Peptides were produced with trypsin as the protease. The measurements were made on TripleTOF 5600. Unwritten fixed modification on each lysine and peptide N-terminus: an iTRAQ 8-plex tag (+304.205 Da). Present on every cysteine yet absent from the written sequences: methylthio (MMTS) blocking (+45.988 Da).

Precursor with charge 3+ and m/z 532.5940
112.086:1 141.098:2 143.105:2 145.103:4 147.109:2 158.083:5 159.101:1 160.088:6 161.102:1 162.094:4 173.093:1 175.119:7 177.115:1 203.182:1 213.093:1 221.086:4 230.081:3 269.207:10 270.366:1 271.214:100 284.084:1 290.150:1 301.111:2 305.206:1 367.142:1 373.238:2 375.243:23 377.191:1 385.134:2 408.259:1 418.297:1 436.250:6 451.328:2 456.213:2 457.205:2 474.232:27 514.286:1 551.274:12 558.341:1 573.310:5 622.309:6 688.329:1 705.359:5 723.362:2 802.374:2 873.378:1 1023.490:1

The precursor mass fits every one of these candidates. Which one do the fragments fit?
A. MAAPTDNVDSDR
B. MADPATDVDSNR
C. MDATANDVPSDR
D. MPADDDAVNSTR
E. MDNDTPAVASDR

C. Ion matches (b and y): 3 for A, 3 for B, 11 for C, 2 for D and 4 for E.

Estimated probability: 99%
Peak annotations: 112.086 [R-NH3 immonium] | 175.119 [y1] | 290.150 [y2] | 408.259 [a1] | 436.250 [b1] | 456.213 [y4-H2O] | 457.205 [y4-NH3] | 474.232 [y4] | 551.274 [b2] | 573.310 [y5] | 622.309 [b3] | 688.329 [y6] | 705.359 [b4-H2O] | 723.362 [b4] | 802.374 [y7] | 1023.490 [b7]